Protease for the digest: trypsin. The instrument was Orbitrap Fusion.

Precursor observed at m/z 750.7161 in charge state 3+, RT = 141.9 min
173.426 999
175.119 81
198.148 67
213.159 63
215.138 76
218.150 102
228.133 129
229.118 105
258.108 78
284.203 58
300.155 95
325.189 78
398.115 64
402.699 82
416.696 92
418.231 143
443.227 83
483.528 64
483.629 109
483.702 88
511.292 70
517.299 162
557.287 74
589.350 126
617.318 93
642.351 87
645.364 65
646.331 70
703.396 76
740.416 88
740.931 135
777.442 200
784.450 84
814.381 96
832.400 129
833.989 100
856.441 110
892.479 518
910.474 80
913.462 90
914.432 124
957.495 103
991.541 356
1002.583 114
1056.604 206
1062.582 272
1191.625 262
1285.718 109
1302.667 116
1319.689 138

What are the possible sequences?
QM(ox)KEDLAVQEAVDFLVAEAK
Estimated confidence: confident, 99%

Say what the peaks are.
218.15 y2
418.23 y4
517.30 y5
777.44 y7
892.48 y8
991.54 y9
1062.58 y10
1191.63 y11
1319.69 y12
832.40 b7
416.70 b7++
1302.67 y12-NH3
814.38 b7-H2O
914.43 b8-NH3
213.16 LV internal
228.13 VQ internal
229.12 DL internal
258.11 QE internal
300.16 DLA internal

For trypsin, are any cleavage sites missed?
1, located after K3.